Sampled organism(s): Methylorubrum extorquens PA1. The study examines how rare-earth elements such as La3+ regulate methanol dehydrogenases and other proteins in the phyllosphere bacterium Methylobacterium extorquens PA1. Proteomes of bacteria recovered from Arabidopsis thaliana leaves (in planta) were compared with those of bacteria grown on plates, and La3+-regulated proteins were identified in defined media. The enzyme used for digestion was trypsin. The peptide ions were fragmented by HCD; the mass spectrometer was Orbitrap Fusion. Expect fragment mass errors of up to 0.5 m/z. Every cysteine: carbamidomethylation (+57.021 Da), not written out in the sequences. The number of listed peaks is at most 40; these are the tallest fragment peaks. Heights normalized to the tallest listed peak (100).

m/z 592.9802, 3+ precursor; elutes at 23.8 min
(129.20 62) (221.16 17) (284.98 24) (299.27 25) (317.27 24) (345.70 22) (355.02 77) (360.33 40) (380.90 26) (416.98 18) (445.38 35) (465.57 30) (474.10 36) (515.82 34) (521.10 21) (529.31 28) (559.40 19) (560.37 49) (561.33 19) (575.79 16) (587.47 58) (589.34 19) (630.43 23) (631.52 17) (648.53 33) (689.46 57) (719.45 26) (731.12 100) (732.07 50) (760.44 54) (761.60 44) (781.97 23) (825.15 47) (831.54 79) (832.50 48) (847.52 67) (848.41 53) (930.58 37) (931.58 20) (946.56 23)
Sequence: KSTPYAAQVAAEDAARK 99%
Chemical formula: C76H125N23O26
Error: +1.2 ppm
Intensity explained: 63%
Cleavages seen: 10 of 16
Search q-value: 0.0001
Labelled peaks: 445.38 is y4, 560.37 is y5, 689.46 is y6, 760.44 is y7, 380.90 is y7^2, 831.54 is y8, 930.58 is y9, 731.12 is y14^2, 825.15 is y16^2, 317.27 is b3, 648.53 is b6, 719.45 is b7, 360.33 is b7^2, 847.52 is b8, 946.56 is b9, 474.10 is b9^2, 129.20 is y1-H2O, 299.27 is b3-H2O, 559.40 is b5-H2O, 630.43 is b6-H2O, 561.33 is y5 13C, 832.50 is y8 13C, 931.58 is y9 13C